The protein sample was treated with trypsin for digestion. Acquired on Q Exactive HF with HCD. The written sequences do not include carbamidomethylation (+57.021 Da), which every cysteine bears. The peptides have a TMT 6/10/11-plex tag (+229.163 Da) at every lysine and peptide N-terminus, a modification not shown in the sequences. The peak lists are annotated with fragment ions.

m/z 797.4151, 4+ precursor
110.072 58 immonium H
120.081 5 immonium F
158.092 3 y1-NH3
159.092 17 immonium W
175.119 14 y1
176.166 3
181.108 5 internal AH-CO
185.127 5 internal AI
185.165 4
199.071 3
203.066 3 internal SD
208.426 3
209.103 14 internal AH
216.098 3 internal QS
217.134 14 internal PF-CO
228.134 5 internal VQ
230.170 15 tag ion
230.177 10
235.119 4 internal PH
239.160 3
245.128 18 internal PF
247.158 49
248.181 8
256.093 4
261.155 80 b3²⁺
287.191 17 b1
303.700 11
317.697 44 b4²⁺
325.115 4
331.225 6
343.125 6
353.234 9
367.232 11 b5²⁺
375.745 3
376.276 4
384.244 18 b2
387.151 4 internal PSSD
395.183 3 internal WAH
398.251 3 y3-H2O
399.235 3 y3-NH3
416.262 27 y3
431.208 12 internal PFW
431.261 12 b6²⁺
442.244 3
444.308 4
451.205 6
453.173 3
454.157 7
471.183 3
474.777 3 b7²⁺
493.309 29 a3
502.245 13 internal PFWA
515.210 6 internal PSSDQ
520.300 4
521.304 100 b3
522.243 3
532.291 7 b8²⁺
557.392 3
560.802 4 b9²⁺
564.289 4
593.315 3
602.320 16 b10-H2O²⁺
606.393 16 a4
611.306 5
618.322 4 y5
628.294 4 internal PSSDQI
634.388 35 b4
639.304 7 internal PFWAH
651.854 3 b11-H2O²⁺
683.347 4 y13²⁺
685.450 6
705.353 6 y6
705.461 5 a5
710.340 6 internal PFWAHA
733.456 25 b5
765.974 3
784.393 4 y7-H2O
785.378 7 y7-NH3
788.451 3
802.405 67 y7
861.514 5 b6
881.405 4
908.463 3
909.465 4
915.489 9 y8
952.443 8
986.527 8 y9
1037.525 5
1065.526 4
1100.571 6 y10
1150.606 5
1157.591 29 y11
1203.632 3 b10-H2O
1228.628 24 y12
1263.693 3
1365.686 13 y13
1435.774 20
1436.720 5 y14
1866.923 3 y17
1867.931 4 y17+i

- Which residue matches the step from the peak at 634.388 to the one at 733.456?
  The gap amounts to 99.068; the matching residue is valine (V) at residue mass 99.068.

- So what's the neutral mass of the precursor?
  3185.631 Da, obtained as 4 × (m/z − 1.00728).

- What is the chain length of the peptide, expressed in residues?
  It has 28 residues.

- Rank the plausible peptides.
  GPHLVQSDGTVPFWAHAGNAIPSSDQIR (0.99)